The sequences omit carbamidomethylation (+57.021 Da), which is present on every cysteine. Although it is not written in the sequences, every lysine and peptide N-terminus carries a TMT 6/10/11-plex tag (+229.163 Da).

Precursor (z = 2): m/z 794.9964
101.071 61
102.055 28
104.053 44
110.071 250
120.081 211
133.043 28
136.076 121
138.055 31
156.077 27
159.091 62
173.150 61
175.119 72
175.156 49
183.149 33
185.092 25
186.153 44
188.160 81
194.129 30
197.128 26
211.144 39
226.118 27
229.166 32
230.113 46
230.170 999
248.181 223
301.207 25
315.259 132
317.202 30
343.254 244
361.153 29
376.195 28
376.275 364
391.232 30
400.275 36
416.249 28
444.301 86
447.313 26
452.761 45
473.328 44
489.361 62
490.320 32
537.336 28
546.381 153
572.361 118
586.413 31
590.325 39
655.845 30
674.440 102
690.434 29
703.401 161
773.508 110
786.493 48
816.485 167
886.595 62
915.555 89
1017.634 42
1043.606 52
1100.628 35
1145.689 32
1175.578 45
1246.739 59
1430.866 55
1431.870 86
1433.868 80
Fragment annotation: 230.170 whole tag | 376.275 y1 | 343.254 b1 | 816.485 b5 | 703.401 b4 | 546.381 y3 | 315.259 a1 | 572.361 b3 | 773.508 y5 | 674.440 y4 | 915.555 b6 | 444.301 b2 | 886.595 y6 | 489.361 y2 | 101.071 Imm-Q | 1246.739 y9 | 1043.606 b7 | 104.053 Imm-M | 1017.634 y7 | 1100.628 b8 | 1145.689 y8 | 361.153 int TQM
Putative IDs:
1. LTQMIVQGLK: 99%
Formula: C66[13C]8H131N15[15N]2O18S; Calculated mass: 1587.9788 Da; Backbone bonds with an ion: 9 of 9; Organism: Oreochromis niloticus; Neutral mass: 1587.978 Da; Stretches of unproven order: none

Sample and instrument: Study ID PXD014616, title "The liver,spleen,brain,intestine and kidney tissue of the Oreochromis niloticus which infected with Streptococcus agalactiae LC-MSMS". The sample was prepared from Oreochromis niloticus niloticus. The sample: fraction: 10. Protease for the digest: trypsin. Fragmentation: HCD; instrument: Q Exactive.